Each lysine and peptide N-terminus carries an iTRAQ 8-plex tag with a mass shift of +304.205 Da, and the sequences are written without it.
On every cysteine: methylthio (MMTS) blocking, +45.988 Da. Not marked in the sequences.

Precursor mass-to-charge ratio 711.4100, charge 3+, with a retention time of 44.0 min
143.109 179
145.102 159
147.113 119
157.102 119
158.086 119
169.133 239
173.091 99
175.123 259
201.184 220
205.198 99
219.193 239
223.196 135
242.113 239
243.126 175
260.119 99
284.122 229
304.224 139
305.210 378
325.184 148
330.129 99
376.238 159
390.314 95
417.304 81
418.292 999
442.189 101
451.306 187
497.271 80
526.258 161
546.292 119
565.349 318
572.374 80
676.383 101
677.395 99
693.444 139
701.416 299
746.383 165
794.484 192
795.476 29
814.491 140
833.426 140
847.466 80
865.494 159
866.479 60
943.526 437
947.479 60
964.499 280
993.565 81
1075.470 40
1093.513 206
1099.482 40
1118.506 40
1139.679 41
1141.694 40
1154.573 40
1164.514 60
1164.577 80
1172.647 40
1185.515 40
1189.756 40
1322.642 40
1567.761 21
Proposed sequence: LPGELEPVQATQNK
P(correct): 0.99
Modified residues: only the fixed ones; Explained intensity: 35%; Taxon: Homo sapiens; Observed mass: 2131.208 Da; Residues whose order the peaks leave open: P2-G3, P7-V8, A10-K14
Peaks accounted for: int(PGE) = 284.122 | whole tag = 305.210 | int(PVQ) = 325.184 | b(1) = 418.292 | int(PVQAT) = 497.271 | b(3) = 572.374 | y(3)-NH3 = 676.383 | b(4) = 701.416 | b(5) = 814.491 | y(5) = 865.494 | b(6) = 943.526 | y(6) = 993.565 | b(8) = 1139.679 | y(8)-NH3 = 1172.647

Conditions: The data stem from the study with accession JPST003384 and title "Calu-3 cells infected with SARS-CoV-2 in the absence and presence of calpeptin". Sample source (organism): Homo sapiens. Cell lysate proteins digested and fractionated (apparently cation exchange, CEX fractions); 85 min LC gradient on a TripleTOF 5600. Recorded for this sample: strain: Calu-3; material: cells. Digest: trypsin. The mass spectrometer was TripleTOF 5600.